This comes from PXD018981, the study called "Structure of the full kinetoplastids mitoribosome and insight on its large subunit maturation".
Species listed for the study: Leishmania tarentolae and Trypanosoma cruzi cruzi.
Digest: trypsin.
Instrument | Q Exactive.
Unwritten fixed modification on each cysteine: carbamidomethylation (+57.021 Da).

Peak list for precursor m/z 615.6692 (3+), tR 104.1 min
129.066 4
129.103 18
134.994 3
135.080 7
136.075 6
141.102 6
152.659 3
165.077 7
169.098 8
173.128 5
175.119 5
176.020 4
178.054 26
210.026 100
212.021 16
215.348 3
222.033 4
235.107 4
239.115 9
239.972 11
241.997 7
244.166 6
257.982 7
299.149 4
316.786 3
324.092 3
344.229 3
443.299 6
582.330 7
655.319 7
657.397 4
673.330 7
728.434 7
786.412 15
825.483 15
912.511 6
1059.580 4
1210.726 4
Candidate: THSLSFLFSPAVDAKPK
Confidence in the match: 99%
Molecular formula: C86H133N21O24
Calculated monoisotopic mass: 1843.9832 Da
Mass error: +1.4 ppm
Cleavages seen: 9 of 16
Observed mass: 1843.986 Da
Residues whose order the peaks leave open: T1-H2, S3-F6, V12-D13, A14-K15, P16-K17
Labelled peaks: 244.17 (y_2) | 443.30 (y_4) | 657.40 (y_6) | 728.43 (y_7) | 825.48 (y_8) | 912.51 (y_9) | 1059.58 (y_10) | 239.12 (b_2) | 673.33 (b_6) | 786.41 (b_7) | 129.10 (y_1-H2O) | 655.32 (b_6-H2O) | 582.33 (internal PAVDAK)